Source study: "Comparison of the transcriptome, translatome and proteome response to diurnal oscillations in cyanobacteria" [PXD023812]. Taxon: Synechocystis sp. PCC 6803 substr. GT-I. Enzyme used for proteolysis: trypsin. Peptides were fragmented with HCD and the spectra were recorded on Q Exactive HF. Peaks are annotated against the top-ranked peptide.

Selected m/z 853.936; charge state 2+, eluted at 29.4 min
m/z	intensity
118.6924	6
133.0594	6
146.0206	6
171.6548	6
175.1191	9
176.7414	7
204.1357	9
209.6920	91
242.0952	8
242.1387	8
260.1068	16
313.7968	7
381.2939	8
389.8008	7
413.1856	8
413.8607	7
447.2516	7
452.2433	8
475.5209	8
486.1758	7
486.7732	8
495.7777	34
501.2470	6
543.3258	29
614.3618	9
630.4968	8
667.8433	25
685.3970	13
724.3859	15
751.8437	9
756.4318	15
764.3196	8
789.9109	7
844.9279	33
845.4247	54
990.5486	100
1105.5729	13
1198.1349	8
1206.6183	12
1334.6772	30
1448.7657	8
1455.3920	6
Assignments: y_1 at 175.1191; y_5 at 543.3258; y_6 at 614.3618; y_7 at 685.3970; y_8 at 756.4318; y_9^2+ at 447.2516; y_10 at 990.5486; y_10^2+ at 495.7777; y_11 at 1105.5729; y_12 at 1206.6183; y_14 at 1334.6772; y_14^2+ at 667.8433; y_15^2+ at 724.3859; y_16^2+ at 789.9109; b_2 at 260.1068; b_5 at 501.2470; y_10-H2O^2+ at 486.7732; b_2-H2O at 242.0952; b_4-NH3 at 413.1856; precursor-H2O^2+ at 844.9279; precursor-NH3^2+ at 845.4247
Putative peptide: QMIGATDPHAAAPGTIR 0.99
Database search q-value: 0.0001
From protein: Nucleoside diphosphate kinase (ndk, P74494)
Organism: Synechocystis sp.
Measured neutral mass: 1705.857 Da
Residues whose order the peaks leave open: G4-A5, P13-I16